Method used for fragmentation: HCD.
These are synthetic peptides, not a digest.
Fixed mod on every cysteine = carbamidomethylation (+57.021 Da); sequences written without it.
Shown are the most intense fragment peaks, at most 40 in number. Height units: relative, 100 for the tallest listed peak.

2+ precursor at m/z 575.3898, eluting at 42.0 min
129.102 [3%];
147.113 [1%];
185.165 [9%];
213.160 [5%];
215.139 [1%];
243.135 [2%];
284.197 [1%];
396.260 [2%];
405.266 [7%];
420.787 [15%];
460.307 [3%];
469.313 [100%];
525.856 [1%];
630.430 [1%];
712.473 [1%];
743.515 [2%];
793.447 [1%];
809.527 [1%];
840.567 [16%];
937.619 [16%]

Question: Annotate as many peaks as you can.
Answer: 147.113 = y1 +K | 630.430 = y5 | 743.515 = y6 +L | 840.567 = y7 +P | 420.787 = y7^2 | 937.619 = y8 +P | 469.313 = y8^2 | 525.856 = y9^2 +L | 213.160 = b2 +VL | 129.102 = y1-H2O | 460.307 = y8-H2O^2 | 185.165 = a2 | 215.139 = internal-LT

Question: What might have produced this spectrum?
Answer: {"VLPPLTRILK": "secure, 99%"}

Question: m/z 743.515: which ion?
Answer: Peak m/z 743.515 -> y6: the last 6 residues (LTRILK), charge 1+.

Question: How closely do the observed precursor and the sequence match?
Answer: Calculated m/z 575.3895 implies an error of +0.5 ppm.

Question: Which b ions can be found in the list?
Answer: b2.

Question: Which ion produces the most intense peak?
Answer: Peak at m/z 469.313, assigned y8^2: the last 8 residues (PPLTRILK), charge 2+.